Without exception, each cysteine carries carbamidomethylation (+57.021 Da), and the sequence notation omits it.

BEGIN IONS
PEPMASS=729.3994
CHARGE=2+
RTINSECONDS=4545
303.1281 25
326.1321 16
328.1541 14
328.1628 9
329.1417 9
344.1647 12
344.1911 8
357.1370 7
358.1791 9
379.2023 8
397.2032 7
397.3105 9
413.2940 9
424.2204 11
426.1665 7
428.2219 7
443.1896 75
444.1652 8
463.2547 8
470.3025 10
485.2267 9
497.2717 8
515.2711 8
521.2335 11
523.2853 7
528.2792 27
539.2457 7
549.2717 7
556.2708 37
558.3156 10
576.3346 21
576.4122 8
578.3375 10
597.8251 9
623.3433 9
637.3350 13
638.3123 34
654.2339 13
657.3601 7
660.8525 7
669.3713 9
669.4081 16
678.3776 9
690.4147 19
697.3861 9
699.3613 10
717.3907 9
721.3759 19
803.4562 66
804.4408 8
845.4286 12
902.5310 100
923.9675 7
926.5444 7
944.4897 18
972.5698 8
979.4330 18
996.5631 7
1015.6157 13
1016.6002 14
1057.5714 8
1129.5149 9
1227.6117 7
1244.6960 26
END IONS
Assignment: NVNDIVNLLTQSK, 99%
Modified residues: none; Theoretical neutral mass: 1456.7886 Da; Precursor mass error: -3.0 ppm; Explained intensity: 48%; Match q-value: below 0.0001; Protein: ATP-binding protein (Fjoh_3012, A5FFI7); Residues: 237-249; Organism: Flavobacterium johnsoniae; Observed mass: 1456.784 Da
Annotation: 902.53 [y8]; 443.19 [b4]; 803.46 [y7]; 556.27 [b5]; 638.31 [b6-NH3]; 528.28 [a5]; 1244.70 [y11]; 576.33 [y5]; 1015.62 [y9]; 637.34 [b6-H2O]; 558.32 [y5-H2O]; 328.16 [b3]; 463.25 [y4]; 344.19 [y3-H2O]; 426.17 [b4-NH3]; 539.25 [b5-NH3]

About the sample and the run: Organism of origin: Flavobacterium johnsoniae. Proteins were digested with trypsin. Spectra were acquired on timsTOF Pro.